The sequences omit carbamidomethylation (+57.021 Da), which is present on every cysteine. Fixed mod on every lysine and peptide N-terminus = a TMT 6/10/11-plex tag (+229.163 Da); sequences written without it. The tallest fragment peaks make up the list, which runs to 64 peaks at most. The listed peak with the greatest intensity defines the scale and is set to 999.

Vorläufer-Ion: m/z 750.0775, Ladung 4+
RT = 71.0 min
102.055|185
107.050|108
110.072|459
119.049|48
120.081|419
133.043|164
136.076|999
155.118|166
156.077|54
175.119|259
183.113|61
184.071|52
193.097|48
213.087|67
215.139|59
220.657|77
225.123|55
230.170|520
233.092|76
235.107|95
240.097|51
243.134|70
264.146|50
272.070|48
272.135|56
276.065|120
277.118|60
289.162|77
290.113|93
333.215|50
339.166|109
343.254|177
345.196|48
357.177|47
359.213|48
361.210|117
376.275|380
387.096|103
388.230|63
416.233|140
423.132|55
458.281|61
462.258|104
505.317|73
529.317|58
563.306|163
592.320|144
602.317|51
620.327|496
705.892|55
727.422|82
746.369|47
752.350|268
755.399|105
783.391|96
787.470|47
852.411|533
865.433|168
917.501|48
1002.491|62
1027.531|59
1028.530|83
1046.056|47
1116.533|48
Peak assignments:
175.12 → y1 +R
289.16 → y2 +N
388.23 → y3 +V
592.32 → y5 +GF
752.35 → y6 +C
865.43 → y7 +L
361.21 → b1 +M
462.26 → b2 +T
563.31 → b3 +T
620.33 → b4 +G
783.39 → b5 +Y
272.14 → y2-17
602.32 → b4-18
333.22 → a1
755.40 → a5
215.14 → internal IE-28
225.12 → internal IE-18
243.13 → internal IE
276.07 → internal CD
277.12 → internal FE
423.13 → internal CDF
102.06 → immonium E
110.07 → immonium H
120.08 → immonium F
133.04 → immonium C(cam)
136.08 → immonium Y
230.17 → intact tag
Peptide call: MTTGYCIECDFEENH(ox)LCGFVNR
Reliability: confident, 98%
Modifications: oxidation on H15; Precursor error: +1.5 ppm; Share of listed intensity explained: 61%; Protein's organism: Homo sapiens; Measured neutral mass: 2996.281 Da; Order taken from the database: C6-H15, G18-F19

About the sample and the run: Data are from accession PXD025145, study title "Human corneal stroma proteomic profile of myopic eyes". Source species: Homo sapiens. Recorded for this sample: run type: fraction series; material: corneal stroma tissue (surgical lenticule); clinical group: myopia; tmt channels: low myopia (3 pools) and high myopia (3 pools); fraction: fraction 5. The proteins were cleaved with trypsin. Fragmentation was carried out by HCD, with Q Exactive as the instrument.